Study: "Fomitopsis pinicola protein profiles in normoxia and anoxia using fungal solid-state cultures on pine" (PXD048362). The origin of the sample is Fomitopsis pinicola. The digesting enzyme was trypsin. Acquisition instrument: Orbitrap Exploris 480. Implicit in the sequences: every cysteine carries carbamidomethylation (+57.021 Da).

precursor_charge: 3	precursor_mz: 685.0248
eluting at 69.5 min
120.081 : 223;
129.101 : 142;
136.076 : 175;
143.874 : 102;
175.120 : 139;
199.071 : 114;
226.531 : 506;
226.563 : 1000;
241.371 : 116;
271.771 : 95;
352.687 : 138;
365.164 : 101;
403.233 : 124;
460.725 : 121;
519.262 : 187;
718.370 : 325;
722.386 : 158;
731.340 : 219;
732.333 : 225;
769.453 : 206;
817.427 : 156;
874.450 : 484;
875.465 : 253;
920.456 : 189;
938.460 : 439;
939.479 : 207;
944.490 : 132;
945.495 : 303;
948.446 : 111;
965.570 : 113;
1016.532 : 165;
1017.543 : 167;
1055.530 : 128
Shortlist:
1. HAGELTLSEVAAGVTVDEVR, highly likely
PTMs: none; Elemental formula: C87H145N25O32; Mass error: +1.9 ppm; Matched intensity: 43%; Cleavages seen: 9 of 19; Residues the ladder does not order: H1-L7, S8-E9, T15-D17, E18-V19
Labelled peaks: 874.450 y8; 938.460 b9; 718.370 y6; 945.495 y9; 920.456 b9-H2O; 519.262 b10^2; 1017.543 y10 13C; 1016.532 y10; 722.386 b7; 817.427 y7; 175.120 y1; 352.687 b7-H2O^2; 403.233 y3; 460.725 b9-H2O^2